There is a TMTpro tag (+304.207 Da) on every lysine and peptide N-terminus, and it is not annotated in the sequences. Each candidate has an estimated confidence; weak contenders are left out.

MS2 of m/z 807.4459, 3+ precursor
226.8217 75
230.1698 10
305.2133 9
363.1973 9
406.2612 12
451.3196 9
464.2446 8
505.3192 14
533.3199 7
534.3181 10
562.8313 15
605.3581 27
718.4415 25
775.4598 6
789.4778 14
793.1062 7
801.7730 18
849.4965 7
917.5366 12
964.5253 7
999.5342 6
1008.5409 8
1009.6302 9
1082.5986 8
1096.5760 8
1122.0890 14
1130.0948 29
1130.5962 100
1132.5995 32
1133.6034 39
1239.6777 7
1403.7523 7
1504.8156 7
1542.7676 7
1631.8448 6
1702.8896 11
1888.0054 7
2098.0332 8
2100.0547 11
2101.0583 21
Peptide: TQALAQTYDDKLTSTR - very high
Molecular formula: C92[13C]14H176N24[15N]4O35; Calculated mass: 2419.3204 Da; Explained intensity: 33%; Backbone bonds with an ion: 11 of 15; Species: Bdellovibrio bacteriovorus
Peaks accounted for: 363.1973 (y3) | 464.2446 (y4) | 1009.6302 (y6) | 505.3192 (y6(2+)) | 562.8313 (y7(2+)) | 1239.6777 (y8) | 1631.8448 (y11) | 1702.8896 (y12) | 406.2612 (b1) | 534.3181 (b2) | 605.3581 (b3) | 718.4415 (b4) | 789.4778 (b5) | 917.5366 (b6) | 999.5342 (y15-NH3(2+)) | 801.7730 (prec-NH3(3+)) | 305.2133 (cleaved tag)

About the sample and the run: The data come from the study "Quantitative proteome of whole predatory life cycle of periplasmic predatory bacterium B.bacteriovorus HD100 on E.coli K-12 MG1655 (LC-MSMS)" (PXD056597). The analysed material came from Bdellovibrio bacteriovorus HD100. Enzyme: trypsin. The instrument in this experiment was Orbitrap Fusion Lumos.